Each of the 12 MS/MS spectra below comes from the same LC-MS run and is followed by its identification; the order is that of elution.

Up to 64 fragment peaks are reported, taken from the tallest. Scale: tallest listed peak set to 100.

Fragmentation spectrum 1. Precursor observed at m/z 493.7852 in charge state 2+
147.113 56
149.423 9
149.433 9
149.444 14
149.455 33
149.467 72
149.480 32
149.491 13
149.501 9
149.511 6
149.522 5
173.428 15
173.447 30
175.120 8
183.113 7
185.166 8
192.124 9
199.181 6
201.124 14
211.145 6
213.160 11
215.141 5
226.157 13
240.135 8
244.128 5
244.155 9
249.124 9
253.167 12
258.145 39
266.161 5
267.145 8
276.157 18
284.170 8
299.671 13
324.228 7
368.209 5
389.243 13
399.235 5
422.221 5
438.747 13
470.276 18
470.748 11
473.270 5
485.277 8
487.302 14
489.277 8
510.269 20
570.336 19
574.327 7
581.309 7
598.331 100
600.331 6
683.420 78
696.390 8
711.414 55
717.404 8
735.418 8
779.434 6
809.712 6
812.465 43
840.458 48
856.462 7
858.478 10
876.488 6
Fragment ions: [(147.113, "y1+ +K"), (276.157, "y2+ +E"), (389.243, "y3+ +L"), (399.235, "b3+ +IRE"), (470.276, "b4+ +A"), (598.331, "b5+ +Q"), (299.671, "b5++"), (711.414, "b6+ +L"), (840.458, "b7+ +E"), (258.145, "y2-H2O+"), (856.462, "y7-NH3+"), (253.167, "b2-NH3+"), (581.309, "b5-NH3+"), (570.336, "a5+"), (683.420, "a6+"), (812.465, "a7+"), (485.277, "parent-NH3++")]
Proposed peptide: IREAQLEK
How sure: probable
PTMs: none; Theoretical neutral mass: 985.5556 Da; Measured neutral mass: 985.556 Da; Residues the ladder does not order: I1-E3

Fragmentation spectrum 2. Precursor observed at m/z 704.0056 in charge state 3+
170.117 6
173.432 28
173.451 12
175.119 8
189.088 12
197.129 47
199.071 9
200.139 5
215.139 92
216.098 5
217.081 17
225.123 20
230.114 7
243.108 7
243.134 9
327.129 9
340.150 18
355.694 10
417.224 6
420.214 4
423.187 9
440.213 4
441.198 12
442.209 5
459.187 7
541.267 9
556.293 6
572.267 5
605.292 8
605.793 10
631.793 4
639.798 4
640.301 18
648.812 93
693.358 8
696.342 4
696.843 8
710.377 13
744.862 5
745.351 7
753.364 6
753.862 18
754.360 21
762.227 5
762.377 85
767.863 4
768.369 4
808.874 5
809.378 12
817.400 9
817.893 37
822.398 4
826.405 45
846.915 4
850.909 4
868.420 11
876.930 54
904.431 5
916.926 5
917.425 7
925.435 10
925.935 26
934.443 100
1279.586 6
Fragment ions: [(175.119, "y1+ +R"), (417.224, "y3+ +NQ"), (710.377, "y5+ +HR"), (355.694, "y5++"), (420.214, "y6++ +E"), (541.267, "y8++ +NQ"), (605.292, "y9++ +Q"), (648.812, "y10++ +S"), (762.377, "y12++ +NI"), (826.405, "y13++ +Q"), (876.930, "y14++ +T"), (934.443, "y15++ +D"), (243.134, "b2+ +EI"), (556.293, "y4-NH3+"), (693.358, "y5-NH3+"), (822.398, "y6-NH3+"), (1279.586, "y10-NH3+"), (640.301, "y10-NH3++"), (696.342, "y11-H2O++"), (696.843, "y11-NH3++"), (753.364, "y12-H2O++"), (753.862, "y12-NH3++"), (817.400, "y13-H2O++"), (817.893, "y13-NH3++"), (868.420, "y14-NH3++"), (925.435, "y15-H2O++"), (925.935, "y15-NH3++"), (225.123, "b2-H2O+"), (340.150, "b3-H2O+"), (441.198, "b4-H2O+"), (215.139, "a2+"), (189.088, "internal DT-CO"), (199.071, "internal DT-H2O"), (216.098, "internal SQ"), (217.081, "internal DT"), (230.114, "internal TQ"), (243.108, "internal QN"), (459.187, "internal DTQN"), (605.793, "y9++ 13C"), (754.360, "y12-NH3++ 13C")]
Proposed peptide: EIDTQNISQNQEHRNQR
How sure: secure
PTMs: none; Theoretical neutral mass: 2108.9948 Da; Measured neutral mass: 2108.995 Da; Residues the ladder does not order: E1-I2, N6-I7, N10-Q11, H13-R14, N15-Q16

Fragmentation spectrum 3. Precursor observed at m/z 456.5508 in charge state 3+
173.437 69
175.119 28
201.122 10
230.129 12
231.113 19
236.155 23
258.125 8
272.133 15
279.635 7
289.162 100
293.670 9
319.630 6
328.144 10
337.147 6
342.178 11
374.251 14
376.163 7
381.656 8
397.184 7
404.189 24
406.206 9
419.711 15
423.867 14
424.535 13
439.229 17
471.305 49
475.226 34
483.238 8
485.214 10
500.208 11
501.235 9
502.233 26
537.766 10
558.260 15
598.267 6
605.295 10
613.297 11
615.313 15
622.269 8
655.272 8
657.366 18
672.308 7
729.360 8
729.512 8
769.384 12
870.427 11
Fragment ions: [(175.119, "y1+ +R"), (289.162, "y2+ +N"), (404.189, "y3+ +D"), (475.226, "y4+ +A"), (272.133, "y2-NH3+"), (558.260, "y5-CH4SO+"), (672.308, "y6-CH4SO+"), (258.125, "b2-H2O+"), (502.233, "b4-NH3+"), (615.313, "b5-NH3+"), (729.360, "b6-NH3+")]
Proposed peptide: QFKDINM[Oxidation]ADNR
How sure: secure
PTMs: oxidation on M7; Theoretical neutral mass: 1366.6299 Da; Measured neutral mass: 1366.631 Da; Residues the ladder does not order: Q1-M7

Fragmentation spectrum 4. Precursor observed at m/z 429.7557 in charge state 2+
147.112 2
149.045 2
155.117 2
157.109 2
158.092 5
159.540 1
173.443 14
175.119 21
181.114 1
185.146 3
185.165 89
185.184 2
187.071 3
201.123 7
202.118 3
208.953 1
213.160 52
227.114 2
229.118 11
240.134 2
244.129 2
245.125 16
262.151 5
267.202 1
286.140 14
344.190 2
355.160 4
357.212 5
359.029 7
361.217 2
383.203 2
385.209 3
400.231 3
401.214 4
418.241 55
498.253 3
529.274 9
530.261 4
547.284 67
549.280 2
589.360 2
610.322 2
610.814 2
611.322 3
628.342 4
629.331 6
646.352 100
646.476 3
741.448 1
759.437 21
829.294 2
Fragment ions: [(175.119, "y1+ +R"), (262.151, "y2+ +S"), (361.217, "y3+ +V"), (418.241, "y4+ +G"), (547.284, "y5+ +E"), (646.352, "y6+ +V"), (759.437, "y7+ +L"), (213.160, "b2+ +VL"), (157.109, "y1-H2O+"), (158.092, "y1-NH3+"), (245.125, "y2-NH3+"), (344.190, "y3-NH3+"), (400.231, "y4-H2O+"), (401.214, "y4-NH3+"), (529.274, "y5-H2O+"), (530.261, "y5-NH3+"), (628.342, "y6-H2O+"), (629.331, "y6-NH3+"), (185.165, "a2+"), (187.071, "internal EG"), (201.123, "internal VE-CO"), (229.118, "internal VE"), (244.129, "internal GVS"), (286.140, "internal VEG"), (385.209, "internal VEGV")]
Proposed peptide: VLVEGVSR
How sure: secure
PTMs: none; Theoretical neutral mass: 857.4971 Da; Measured neutral mass: 857.497 Da; Residues the ladder does not order: none

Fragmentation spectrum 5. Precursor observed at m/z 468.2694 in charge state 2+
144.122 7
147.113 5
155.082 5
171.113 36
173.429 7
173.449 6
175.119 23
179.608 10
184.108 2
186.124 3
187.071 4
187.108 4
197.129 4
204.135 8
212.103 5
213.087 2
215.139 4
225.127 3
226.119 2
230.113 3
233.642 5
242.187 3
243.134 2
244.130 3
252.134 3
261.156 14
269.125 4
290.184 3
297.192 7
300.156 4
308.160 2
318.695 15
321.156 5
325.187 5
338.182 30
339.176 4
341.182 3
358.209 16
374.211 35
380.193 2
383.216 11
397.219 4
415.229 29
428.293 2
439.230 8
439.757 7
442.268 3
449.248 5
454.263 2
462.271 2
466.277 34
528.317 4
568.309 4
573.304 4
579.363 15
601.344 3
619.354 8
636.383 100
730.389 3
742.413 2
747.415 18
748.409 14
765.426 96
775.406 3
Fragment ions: [(175.119, "y1+ +R"), (338.182, "y2+ +Y"), (466.277, "y3+ +K"), (579.363, "y4+ +L"), (290.184, "y4++"), (636.383, "y5+ +G"), (318.695, "y5++"), (765.426, "y6+ +E"), (383.216, "y6++"), (439.757, "y7++ +L"), (171.113, "b2+ +GL"), (300.156, "b3+ +E"), (321.156, "y2-NH3+"), (449.248, "y3-NH3+"), (619.354, "y5-NH3+"), (747.415, "y6-H2O+"), (374.211, "y6-H2O++"), (187.071, "internal EG"), (215.139, "internal LE-CO"), (242.187, "internal LK"), (243.134, "internal LE"), (462.271, "internal GLKY")]
Proposed peptide: GLEGLKYR
How sure: secure
PTMs: none; Theoretical neutral mass: 934.5236 Da; Measured neutral mass: 934.524 Da; Residues the ladder does not order: none

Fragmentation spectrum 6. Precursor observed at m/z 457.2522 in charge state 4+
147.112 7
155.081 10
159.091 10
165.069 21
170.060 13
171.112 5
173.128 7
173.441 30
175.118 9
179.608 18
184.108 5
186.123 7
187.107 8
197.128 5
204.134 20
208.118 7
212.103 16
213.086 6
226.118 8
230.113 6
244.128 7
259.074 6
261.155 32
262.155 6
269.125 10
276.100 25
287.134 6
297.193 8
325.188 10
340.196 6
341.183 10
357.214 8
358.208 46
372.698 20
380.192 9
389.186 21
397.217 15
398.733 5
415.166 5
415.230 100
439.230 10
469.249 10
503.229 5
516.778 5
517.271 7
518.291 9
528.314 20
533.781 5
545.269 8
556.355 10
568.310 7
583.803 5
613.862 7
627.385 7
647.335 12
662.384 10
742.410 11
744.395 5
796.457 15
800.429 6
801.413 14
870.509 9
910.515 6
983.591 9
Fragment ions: [(147.112, "y1+ +K"), (204.134, "y2+ +G"), (261.155, "y3+ +G"), (358.208, "y4+ +P"), (179.608, "y4++"), (415.230, "y5+ +G"), (208.118, "y5++"), (528.314, "y6+ +I"), (627.385, "y7+ +V"), (742.410, "y8+ +D"), (870.509, "y9+ +K"), (983.591, "y10+ +I"), (613.862, "y12++ +DK"), (662.384, "y13++ +P"), (276.100, "b2+ +M[Oxidation]Q"), (389.186, "b3+ +I"), (503.229, "b4+ +N"), (186.123, "y2-H2O+"), (187.107, "y2-NH3+"), (244.128, "y3-NH3+"), (340.196, "y4-H2O+"), (341.183, "y4-NH3+"), (212.103, "b2-CH4SO+"), (259.074, "b2-NH3+"), (325.188, "b3-CH4SO+"), (439.230, "b4-CH4SO+"), (155.081, "internal GP"), (171.112, "internal IG"), (213.086, "internal PD"), (269.125, "internal GPGG"), (357.214, "internal DKI")]
Proposed peptide: M[Oxidation]QINPDKIKDVIGPGGK
How sure: secure
PTMs: oxidation on M1; Theoretical neutral mass: 1824.9768 Da; Measured neutral mass: 1824.980 Da; Residues the ladder does not order: M1-Q2, D6-K7

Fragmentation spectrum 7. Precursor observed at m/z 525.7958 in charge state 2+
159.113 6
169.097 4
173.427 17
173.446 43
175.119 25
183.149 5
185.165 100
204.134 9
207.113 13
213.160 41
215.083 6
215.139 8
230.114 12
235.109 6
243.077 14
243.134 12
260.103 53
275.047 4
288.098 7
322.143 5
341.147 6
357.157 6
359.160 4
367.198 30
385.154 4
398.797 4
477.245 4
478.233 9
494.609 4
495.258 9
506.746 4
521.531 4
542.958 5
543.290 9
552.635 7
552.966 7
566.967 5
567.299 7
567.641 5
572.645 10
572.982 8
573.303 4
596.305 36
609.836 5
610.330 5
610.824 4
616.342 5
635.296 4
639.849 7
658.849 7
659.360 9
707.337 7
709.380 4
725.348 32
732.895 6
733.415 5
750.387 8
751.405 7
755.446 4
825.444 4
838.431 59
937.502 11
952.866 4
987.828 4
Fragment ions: [(204.134, "y2+ +GK"), (367.198, "y3+ +Y"), (495.258, "y4+ +Q"), (596.305, "y5+ +T"), (725.348, "y6+ +E"), (838.431, "y7+ +I"), (937.502, "y8+ +V"), (213.160, "b2+ +IV"), (477.245, "y4-H2O+"), (478.233, "y4-NH3+"), (707.337, "y6-H2O+"), (185.165, "a2+"), (215.139, "internal IE-CO"), (230.114, "internal TQ"), (243.134, "internal IE")]
Proposed peptide: IVIETQYGK
How sure: secure
PTMs: none; Theoretical neutral mass: 1049.5757 Da; Measured neutral mass: 1049.577 Da; Residues the ladder does not order: G8-K9

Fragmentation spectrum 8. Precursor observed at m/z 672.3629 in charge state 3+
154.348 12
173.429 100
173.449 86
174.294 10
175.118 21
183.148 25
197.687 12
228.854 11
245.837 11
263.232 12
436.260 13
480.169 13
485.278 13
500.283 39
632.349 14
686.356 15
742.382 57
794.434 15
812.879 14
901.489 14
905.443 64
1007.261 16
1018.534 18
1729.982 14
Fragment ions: [(175.118, "y1+ +R"), (500.283, "y4+ +PID"), (742.382, "y7+ +GGQ"), (905.443, "y8+ +Y"), (1018.534, "y9+ +I"), (686.356, "b6+")]
Proposed peptide: YSHGIKTLPIYGGQPIDR
How sure: probable
PTMs: none; Theoretical neutral mass: 2014.0636 Da; Measured neutral mass: 2014.067 Da; Residues the ladder does not order: Y1-K6, T7-P9, G12-Q14, P15-D17

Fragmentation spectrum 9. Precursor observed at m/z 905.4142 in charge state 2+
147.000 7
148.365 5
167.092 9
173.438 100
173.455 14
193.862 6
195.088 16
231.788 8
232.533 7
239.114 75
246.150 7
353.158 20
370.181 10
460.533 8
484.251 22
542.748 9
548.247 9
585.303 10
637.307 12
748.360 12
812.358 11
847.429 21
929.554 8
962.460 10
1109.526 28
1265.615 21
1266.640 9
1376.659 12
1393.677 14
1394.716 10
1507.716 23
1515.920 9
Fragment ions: [(548.247, "y4+"), (812.358, "y6+ +YT"), (239.114, "b2+ +TH"), (353.158, "b3+ +N"), (637.307, "b6+ +QGV"), (484.251, "y4-CH4SO+"), (585.303, "y5-CH4SO+"), (748.360, "y6-CH4SO+"), (847.429, "y7-CH4SO+"), (962.460, "y8-CH4SO+"), (1109.526, "y9-CH4SO+"), (1265.615, "y11-CH4SO+"), (1393.677, "y12-CH4SO+"), (1507.716, "y13-CH4SO+")]
Proposed peptide: THNQGVFDVYTPEM[Oxidation]R
How sure: probable
PTMs: oxidation on M14; Theoretical neutral mass: 1808.8152 Da; Measured neutral mass: 1808.814 Da; Residues the ladder does not order: T1-H2, Q4-V6, F7-V9, Y10-T11, P12-R15

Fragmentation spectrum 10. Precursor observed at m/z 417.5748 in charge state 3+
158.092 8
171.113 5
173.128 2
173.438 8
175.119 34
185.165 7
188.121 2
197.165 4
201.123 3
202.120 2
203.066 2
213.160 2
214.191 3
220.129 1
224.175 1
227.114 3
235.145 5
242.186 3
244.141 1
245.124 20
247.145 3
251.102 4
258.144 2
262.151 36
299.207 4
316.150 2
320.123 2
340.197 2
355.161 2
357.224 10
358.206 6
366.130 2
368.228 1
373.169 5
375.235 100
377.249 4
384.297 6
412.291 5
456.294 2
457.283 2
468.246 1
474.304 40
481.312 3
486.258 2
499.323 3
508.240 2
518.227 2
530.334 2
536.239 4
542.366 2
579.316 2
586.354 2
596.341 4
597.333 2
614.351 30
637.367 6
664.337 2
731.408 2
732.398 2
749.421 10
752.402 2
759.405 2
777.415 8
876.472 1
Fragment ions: [(175.119, "y1+ +R"), (262.151, "y2+ +S"), (375.235, "y3+ +I"), (188.121, "y3++"), (474.304, "y4+ +V"), (637.367, "y5+ +Y"), (242.186, "b2+ +KL"), (299.207, "b3+ +G"), (412.291, "b4+ +L"), (499.323, "b5+ +S"), (614.351, "b6+ +D"), (777.415, "b7+ +Y"), (158.092, "y1-NH3+"), (244.141, "y2-H2O+"), (245.124, "y2-NH3+"), (357.224, "y3-H2O+"), (358.206, "y3-NH3+"), (456.294, "y4-H2O+"), (468.246, "y8-NH3++"), (224.175, "b2-H2O+"), (481.312, "b5-H2O+"), (596.341, "b6-H2O+"), (759.405, "b7-H2O+"), (214.191, "a2+"), (384.297, "a4+"), (586.354, "a6+"), (749.421, "a7+"), (171.113, "internal LG"), (173.128, "internal LS-CO"), (185.165, "internal VI-CO"), (201.123, "internal LS"), (203.066, "internal SD"), (213.160, "internal VI"), (258.144, "internal GLS"), (316.150, "internal LSD"), (366.130, "internal SDY"), (373.169, "internal GLSD")]
Proposed peptide: KLGLSDYVISR
How sure: secure
PTMs: none; Theoretical neutral mass: 1249.7030 Da; Measured neutral mass: 1249.703 Da; Residues the ladder does not order: K1-L2

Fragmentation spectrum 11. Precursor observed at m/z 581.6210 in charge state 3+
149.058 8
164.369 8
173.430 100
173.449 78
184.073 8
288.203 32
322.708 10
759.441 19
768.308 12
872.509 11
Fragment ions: [(288.203, "y2+ +LR"), (322.708, "y5++ +KLD"), (759.441, "y6+ +D"), (872.509, "y7+ +I")]
Proposed peptide: M[Oxidation]GIEM[Oxidation]NYIDKLDLR
How sure: probable
PTMs: oxidation on M1 and oxidation on M5; Theoretical neutral mass: 1741.8379 Da; Measured neutral mass: 1741.841 Da; Residues the ladder does not order: M1-Y7, K10-D12, L13-R14

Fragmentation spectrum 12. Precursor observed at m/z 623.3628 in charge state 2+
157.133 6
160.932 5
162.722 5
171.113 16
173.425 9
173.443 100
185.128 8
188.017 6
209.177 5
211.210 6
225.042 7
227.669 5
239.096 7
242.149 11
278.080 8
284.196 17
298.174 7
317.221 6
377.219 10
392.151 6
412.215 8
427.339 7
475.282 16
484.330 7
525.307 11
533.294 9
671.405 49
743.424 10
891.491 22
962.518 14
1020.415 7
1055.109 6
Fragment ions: [(475.282, "y4+"), (671.405, "y6+ +PV"), (891.491, "y8+ +GY"), (962.518, "y9+ +A"), (171.113, "b2+ +GI"), (284.196, "b3+ +L"), (242.149, "internal LAG"), (298.174, "internal PVT"), (412.215, "internal PVTN")]
Proposed peptide: GILAGYPVTNIK
How sure: probable
PTMs: none; Theoretical neutral mass: 1244.7129 Da; Measured neutral mass: 1244.711 Da; Residues the ladder does not order: G1-I2, G5-Y6, P7-V8, T9-K12

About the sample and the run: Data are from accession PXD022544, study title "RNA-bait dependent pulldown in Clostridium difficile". The biological material was derived from Clostridioides difficile 630. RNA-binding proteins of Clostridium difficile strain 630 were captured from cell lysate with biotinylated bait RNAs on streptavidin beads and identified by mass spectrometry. Bait RNAs coupled to adaptor-biotin streptavidin Dynabeads M-270; lysate applied, washed, eluted with LDS sample buffer; LC-MS/MS on Orbitrap Fusion. Proteolysis was carried out with trypsin. Setup: Orbitrap Fusion, HCD.